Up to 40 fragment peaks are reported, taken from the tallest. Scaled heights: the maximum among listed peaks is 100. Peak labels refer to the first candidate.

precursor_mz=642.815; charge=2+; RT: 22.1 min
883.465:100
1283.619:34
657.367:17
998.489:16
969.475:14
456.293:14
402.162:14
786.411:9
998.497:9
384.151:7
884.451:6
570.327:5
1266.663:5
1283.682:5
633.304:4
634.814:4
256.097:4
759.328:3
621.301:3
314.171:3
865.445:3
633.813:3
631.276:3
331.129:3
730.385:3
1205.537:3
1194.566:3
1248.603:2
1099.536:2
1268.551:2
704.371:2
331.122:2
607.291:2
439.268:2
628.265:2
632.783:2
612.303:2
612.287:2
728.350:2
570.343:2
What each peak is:
456.293: y4
657.367: y6
786.411: y7
883.465: y8
998.489: y9
1099.536: y10
607.291: y12(2+)
402.162: b5
628.265: b7
439.268: y4-NH3
865.445: y8-H2O
384.151: b5-H2O
633.813: p-H2O(2+)
331.122: int. ESN
Match: AGGTDPESNPALR, 99%
Modified residues: none
Calculated monoisotopic mass: 1283.6106 Da
Backbone bonds with an ion: 7 of 12
Order taken from the database: S8-N9, P10-R13

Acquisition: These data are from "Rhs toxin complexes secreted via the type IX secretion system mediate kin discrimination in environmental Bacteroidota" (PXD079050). Taxon: Chryseobacterium nematophagum. Sample details: material: culture supernatant (secreted proteins); time: overnight culture; extract: TCA precipitation. Peptides were generated by digestion with trypsin. Acquisition instrument: timsTOF HT.